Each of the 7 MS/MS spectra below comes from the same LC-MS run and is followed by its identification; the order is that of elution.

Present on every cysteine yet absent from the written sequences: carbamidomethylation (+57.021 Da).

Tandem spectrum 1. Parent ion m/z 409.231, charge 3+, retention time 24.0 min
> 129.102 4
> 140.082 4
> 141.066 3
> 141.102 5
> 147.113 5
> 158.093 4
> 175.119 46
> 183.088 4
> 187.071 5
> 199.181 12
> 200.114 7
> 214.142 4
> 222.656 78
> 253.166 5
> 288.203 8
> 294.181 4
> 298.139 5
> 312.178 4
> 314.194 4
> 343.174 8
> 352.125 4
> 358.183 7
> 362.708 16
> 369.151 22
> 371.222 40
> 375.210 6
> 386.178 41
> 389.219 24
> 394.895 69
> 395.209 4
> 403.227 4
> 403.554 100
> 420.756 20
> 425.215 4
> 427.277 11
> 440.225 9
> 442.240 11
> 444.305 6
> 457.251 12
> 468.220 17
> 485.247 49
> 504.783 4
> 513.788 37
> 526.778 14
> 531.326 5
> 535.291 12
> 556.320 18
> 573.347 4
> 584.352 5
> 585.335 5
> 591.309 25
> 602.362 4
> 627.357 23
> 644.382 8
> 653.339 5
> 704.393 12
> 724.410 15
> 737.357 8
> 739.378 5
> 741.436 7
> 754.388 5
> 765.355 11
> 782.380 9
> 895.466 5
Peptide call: (+43.01)-RGEVPAELRR (99%)
Peak annotations:
158.093 → y1-NH3
175.119 → y1
187.071 → int. GE
200.114 → b1
214.142 → y3-NH3 2+
222.656 → y3 2+
298.139 → int. PAE
314.194 → y2-NH3
358.183 → a3
362.708 → y6-NH3 2+
369.151 → b3-NH3
371.222 → y6 2+
386.178 → b3
403.227 → prec-H2O 3+
403.554 → prec-NH3 3+
420.756 → y7 2+
427.277 → y3-NH3
444.305 → y3
457.251 → a4
468.220 → b4-NH3
485.247 → b4
504.783 → y9-H2O 2+
513.788 → y9 2+
556.320 → y4-NH3
573.347 → y4
627.357 → y5-NH3
644.382 → y5
653.339 → b6
724.410 → y6-NH3
741.436 → y6
754.388 → a7
765.355 → b7-NH3
782.380 → b7
895.466 → b8

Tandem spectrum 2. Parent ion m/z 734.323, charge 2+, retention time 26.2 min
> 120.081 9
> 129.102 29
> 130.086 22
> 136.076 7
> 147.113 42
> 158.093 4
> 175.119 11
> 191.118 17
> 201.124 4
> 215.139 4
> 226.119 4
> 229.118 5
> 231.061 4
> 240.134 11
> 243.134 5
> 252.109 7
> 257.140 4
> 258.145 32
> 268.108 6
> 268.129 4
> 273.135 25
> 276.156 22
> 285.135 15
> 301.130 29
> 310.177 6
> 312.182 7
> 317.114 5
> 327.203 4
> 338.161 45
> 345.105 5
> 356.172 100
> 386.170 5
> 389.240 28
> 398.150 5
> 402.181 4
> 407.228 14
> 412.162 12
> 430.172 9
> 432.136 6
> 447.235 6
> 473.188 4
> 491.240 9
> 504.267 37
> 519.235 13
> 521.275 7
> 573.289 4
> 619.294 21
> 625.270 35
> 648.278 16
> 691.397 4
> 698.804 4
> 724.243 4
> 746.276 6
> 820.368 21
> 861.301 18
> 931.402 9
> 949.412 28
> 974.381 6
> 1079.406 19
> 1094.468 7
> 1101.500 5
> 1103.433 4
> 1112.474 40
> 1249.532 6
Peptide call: AFHYESNN(+0.98)DLEK (98%)
Peak annotations:
120.081 → immonium F
129.102 → y1-H2O
130.086 → y1-NH3
136.076 → immonium Y
147.113 → y1
191.118 → a2
201.124 → int. DL-CO
215.139 → int. LE-CO
229.118 → int. DL
231.061 → int. N(+0.98)D
243.134 → int. LE
257.140 → int. FH-CO
258.145 → y2-H2O
273.135 → int. HY-CO
276.156 → y2
285.135 → int. FH
301.130 → int. HY
338.161 → b3-H2O
345.105 → int. NN(+0.98)D
356.172 → b3
389.240 → y3
412.162 → int. HYE-H2O
430.172 → int. HYE
432.136 → int. SNN(+0.98)D
473.188 → int. N(+0.98)DLE
491.240 → a4
504.267 → y4
519.235 → b4
619.294 → y5
625.270 → y10 2+
648.278 → b5
698.804 → y11 2+
820.368 → y7
931.402 → y8-H2O
949.412 → y8
1079.406 → b9
1094.468 → y9-H2O
1112.474 → y9
1249.532 → y10

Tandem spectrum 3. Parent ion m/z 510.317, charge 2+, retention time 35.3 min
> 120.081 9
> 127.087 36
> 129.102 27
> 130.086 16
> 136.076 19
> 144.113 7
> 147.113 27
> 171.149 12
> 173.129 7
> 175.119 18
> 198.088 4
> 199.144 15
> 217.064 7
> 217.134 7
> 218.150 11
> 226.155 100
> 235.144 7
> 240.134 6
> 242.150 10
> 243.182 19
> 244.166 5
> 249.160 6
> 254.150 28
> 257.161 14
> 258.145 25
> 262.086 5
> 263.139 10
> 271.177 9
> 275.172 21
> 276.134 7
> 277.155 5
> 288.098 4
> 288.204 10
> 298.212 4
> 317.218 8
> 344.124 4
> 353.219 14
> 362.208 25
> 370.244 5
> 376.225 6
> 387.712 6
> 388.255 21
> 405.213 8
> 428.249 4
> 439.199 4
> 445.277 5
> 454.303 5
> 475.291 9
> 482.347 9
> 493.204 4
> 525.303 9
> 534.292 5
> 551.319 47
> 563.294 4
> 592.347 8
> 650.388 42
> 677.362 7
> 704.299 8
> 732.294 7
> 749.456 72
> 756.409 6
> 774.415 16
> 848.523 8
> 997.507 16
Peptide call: (+43.01)-KVVVYLQK (99%)
Peak annotations:
129.102 → y1-H2O
130.086 → y1-NH3
136.076 → immonium Y
144.113 → a1
147.113 → y1
171.149 → int. VV-CO
199.144 → int. VV
226.155 → b4-H2O 2+
235.144 → int. VY-CO
242.150 → int. LQ
243.182 → a2
249.160 → int. YL-CO
254.150 → b2-NH3
257.161 → y2-H2O
258.145 → y2-NH3
263.139 → int. VY
271.177 → b2
275.172 → y2
277.155 → int. YL
298.212 → int. VVV
353.219 → b3-NH3
362.208 → int. VVY
370.244 → b3
376.225 → int. VYL
388.255 → y3
405.213 → int. YLQ
475.291 → int. VVYL
534.292 → y4-NH3
551.319 → y4
650.388 → y5
749.456 → y6
848.523 → y7

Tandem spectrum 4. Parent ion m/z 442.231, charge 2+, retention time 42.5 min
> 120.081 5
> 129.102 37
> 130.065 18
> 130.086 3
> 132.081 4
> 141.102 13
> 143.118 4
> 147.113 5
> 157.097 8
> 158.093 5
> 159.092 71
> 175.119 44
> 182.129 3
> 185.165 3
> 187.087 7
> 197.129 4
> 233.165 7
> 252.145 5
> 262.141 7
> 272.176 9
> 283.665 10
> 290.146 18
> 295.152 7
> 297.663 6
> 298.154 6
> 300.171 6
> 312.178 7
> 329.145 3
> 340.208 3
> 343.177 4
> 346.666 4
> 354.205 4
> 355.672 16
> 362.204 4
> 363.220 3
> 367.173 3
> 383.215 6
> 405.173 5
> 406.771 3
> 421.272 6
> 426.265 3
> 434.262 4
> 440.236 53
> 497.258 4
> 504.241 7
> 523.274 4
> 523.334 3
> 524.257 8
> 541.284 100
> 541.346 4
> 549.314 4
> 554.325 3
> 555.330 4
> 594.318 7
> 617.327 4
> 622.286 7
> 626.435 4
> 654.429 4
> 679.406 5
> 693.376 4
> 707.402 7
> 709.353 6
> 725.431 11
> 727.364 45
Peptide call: (+43.01)-LWTGAHR (99%)
Peak annotations:
129.102 → a1
157.097 → b1
158.093 → y1-NH3
159.092 → immonium W
175.119 → y1
262.141 → y5-H2O 2+
295.152 → y2-NH3
312.178 → y2
343.177 → b2
355.672 → y6-NH3 2+
367.173 → int. TGAH
383.215 → y3
440.236 → y4
523.274 → y5-H2O
524.257 → y5-NH3
541.284 → y5
727.364 → y6

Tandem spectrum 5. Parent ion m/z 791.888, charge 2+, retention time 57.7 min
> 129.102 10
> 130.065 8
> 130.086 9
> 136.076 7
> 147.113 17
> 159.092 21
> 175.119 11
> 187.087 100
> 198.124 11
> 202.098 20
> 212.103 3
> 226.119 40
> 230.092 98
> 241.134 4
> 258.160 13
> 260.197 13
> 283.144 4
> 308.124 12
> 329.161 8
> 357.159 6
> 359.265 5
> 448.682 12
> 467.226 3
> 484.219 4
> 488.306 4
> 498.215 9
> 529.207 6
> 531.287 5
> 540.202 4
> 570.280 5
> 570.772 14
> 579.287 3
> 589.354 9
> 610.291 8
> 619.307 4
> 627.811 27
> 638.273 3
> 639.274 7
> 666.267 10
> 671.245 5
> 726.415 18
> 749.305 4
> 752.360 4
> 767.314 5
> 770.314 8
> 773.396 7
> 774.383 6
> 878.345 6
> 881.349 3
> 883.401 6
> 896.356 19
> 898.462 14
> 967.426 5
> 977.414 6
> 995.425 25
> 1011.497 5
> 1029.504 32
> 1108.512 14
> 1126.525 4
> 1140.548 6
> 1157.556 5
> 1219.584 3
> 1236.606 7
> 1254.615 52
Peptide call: (+43.01)-WVPQMGDHTEVLK (99%)
Peak annotations:
129.102 → y1-H2O
130.086 → y1-NH3
147.113 → y1
159.092 → immonium W
198.124 → int. PQ-CO
202.098 → a1
226.119 → int. PQ
230.092 → b1
260.197 → y2
329.161 → b2
357.159 → int. PQM
359.265 → y3
467.226 → int. HTEV
488.306 → y4
529.207 → int. PQMGD
570.280 → y10-H2O 2+
570.772 → y10-NH3 2+
579.287 → y10 2+
589.354 → y5
627.811 → y11 2+
666.267 → int. PQMGDH
726.415 → y6
898.462 → y8
1011.497 → y9-H2O
1029.504 → y9
1157.556 → y10
1236.606 → y11-H2O
1254.615 → y11

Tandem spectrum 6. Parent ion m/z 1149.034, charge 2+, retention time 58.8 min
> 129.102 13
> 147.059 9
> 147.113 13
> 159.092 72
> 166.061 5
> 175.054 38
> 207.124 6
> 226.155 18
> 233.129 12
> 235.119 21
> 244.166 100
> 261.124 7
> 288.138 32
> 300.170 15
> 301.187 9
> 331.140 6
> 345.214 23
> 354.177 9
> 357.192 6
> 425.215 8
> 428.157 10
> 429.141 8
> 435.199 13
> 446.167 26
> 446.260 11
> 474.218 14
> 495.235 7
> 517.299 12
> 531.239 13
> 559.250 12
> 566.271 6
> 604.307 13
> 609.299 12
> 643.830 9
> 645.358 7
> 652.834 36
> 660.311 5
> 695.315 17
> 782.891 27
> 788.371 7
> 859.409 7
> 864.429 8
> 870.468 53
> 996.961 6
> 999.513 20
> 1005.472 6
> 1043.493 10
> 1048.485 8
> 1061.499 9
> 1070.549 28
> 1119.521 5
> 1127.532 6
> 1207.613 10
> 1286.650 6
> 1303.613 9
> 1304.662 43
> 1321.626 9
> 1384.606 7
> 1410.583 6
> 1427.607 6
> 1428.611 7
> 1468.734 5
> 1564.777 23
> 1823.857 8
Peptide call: (+43.01)-MLWGSDPYPHAEPQQATTPK (99%)
Peak annotations:
129.102 → y1-H2O
147.059 → a1
147.113 → y1
159.092 → immonium W
175.054 → b1
207.124 → int. PH-CO
226.155 → y2-H2O
233.129 → int. PY-CO
235.119 → int. PH
244.166 → y2
261.124 → int. PY
288.138 → b2
300.170 → int. LW
331.140 → int. WGS
345.214 → y3
354.177 → int. PQQ
357.192 → int. LWG
425.215 → int. PQQA
435.199 → int. PHAE
446.167 → int. WGSD
446.260 → y4
474.218 → b3
495.235 → int. PYPH
517.299 → y5
531.239 → b4
566.271 → int. PYPHA
604.307 → y11 2+
643.830 → y12-H2O 2+
645.358 → y6
652.834 → y12 2+
660.311 → int. PHAEPQ
695.315 → int. PYPHAE
782.891 → y14 2+
870.468 → y8
996.961 → y18-NH3 2+
999.513 → y9
1005.472 → y18 2+
1070.549 → y10
1207.613 → y11
1286.650 → y12-H2O
1304.662 → y12
1427.607 → b12
1428.611 → b12 isotope
1564.777 → y14
1823.857 → y17

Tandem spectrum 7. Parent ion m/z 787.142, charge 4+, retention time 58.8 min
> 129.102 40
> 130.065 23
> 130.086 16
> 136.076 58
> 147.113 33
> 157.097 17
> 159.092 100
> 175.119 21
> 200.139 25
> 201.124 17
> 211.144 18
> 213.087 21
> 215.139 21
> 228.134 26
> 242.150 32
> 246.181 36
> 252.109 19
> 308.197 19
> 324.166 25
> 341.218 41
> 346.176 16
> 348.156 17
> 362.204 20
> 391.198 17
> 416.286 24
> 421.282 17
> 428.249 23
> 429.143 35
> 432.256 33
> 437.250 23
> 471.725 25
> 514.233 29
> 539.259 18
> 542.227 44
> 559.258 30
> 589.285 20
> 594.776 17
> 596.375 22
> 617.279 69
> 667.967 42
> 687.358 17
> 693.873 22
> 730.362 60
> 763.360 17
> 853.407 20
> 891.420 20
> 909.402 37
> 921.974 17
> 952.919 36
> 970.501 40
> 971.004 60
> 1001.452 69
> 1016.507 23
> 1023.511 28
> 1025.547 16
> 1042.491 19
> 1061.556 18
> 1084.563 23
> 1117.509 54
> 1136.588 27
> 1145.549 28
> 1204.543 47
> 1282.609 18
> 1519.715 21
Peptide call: (+43.01)-AHLDHIPDYTPPLLTTISPEQESDERK (99%)
Peak annotations:
129.102 → y1-H2O
130.086 → y1-NH3
136.076 → immonium Y
147.113 → y1
252.109 → b2
308.197 → int. PPL
421.282 → int. PPLL
432.256 → y3
471.725 → b8 2+
559.258 → y9 2+
589.285 → a5
594.776 → b10-H2O 2+
617.279 → b5
730.362 → b6
763.360 → y6
891.420 → y7
921.974 → y16 2+
970.501 → y17 2+
971.004 → y17 2+ isotope
1117.509 → y9
1204.543 → y10
1519.715 → y13

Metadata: The biological source of the sample is Homo sapiens. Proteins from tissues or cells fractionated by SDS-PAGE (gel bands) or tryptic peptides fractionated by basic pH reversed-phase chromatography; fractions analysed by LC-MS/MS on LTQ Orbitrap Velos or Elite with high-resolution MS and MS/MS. Sample conditions: clinical group: histologically normal; time: adult; material: CD4+ T cells; extract: basic reversed-phase peptide fractionation; method: basic reversed-phase fractionation, LTQ Orbitrap Elite; fraction: 12. Proteolysis: trypsin. The technique used to fragment the peptides was HCD.